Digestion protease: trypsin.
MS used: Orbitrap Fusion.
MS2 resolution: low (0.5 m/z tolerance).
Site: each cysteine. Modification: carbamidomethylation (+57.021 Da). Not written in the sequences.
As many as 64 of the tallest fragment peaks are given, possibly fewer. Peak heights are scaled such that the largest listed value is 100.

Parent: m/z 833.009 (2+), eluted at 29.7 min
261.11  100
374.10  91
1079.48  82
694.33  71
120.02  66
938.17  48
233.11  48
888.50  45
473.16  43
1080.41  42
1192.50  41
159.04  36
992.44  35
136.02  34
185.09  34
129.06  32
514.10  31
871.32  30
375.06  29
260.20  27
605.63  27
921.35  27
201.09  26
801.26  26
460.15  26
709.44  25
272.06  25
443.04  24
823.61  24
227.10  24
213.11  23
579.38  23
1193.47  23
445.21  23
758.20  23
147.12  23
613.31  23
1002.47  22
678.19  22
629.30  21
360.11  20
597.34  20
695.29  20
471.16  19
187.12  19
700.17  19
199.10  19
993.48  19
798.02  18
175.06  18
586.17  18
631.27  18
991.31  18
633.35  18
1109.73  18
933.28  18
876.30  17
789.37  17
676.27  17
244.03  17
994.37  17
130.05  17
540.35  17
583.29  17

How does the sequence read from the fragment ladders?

From precursor m/z 833.009 and charge 2+, the neutral mass comes to 1664.003 Da.

With water plus a proton (19.018) as the starting point, the y ladder from the C-terminus reads:
y1 147.12: +128.10 = K/Q
y2 260.20: +113.08 = L/I
y4 460.15: +199.95 = possibly A + E, or L/I + S, or T + V
y5 597.34: +137.19 = H
y6 694.33: +96.99 = P
y8 921.35: +227.02 = possibly A + R, or K/Q + V, or L/I + N
y9 992.44: +71.09 = A
y10 1079.48: +87.04 = S
y11 1192.50: +113.02 = L/I
End of the y ladder to MH+: 472.51 = a gap that this step does not resolve

The b series is read from the N-terminus and starts from a proton (1.007):
b2 261.11: +260.10 = possibly E + M, or F + L/I, or L/I + M(+15.99), or P + Y
b3 374.10: +112.99 = L/I
b4 473.16: +99.06 = V
b5 586.17: +113.01 = L/I

Combined: [260.10 Da]LVLSA[227.02 Da]PH[199.95 Da]L(K/Q). These steps give only the mass of each gap. Leu and Ile weigh the same, so both are written L.

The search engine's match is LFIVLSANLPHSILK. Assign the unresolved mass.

260.10 Da is LF, whose residues add up to 260.152.
227.02 Da is NL, whose residues add up to 227.127.
199.95 Da is SI, whose residues add up to 200.116.
Whole peptide: calculated 1664.003 Da, measured 1664.003.

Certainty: 99%
Ion assignments: 120.02 Imm-F, 129.06 y1-H2O, 147.12 y1, 233.11 a2, 260.20 y2, 261.11 b2, 374.10 b3, 375.06 b3 M+1, 445.21 a4, 460.15 y4, 473.16 b4, 540.35 y10^2, 586.17 b5, 597.34 y5, 676.27 y6-H2O, 694.33 y6, 695.29 y6 M+1, 789.37 y7-H2O, 921.35 y8, 992.44 y9, 993.48 y9 M+1, 1079.48 y10, 1080.41 y10 M+1, 1192.50 y11, 1193.47 y11 M+1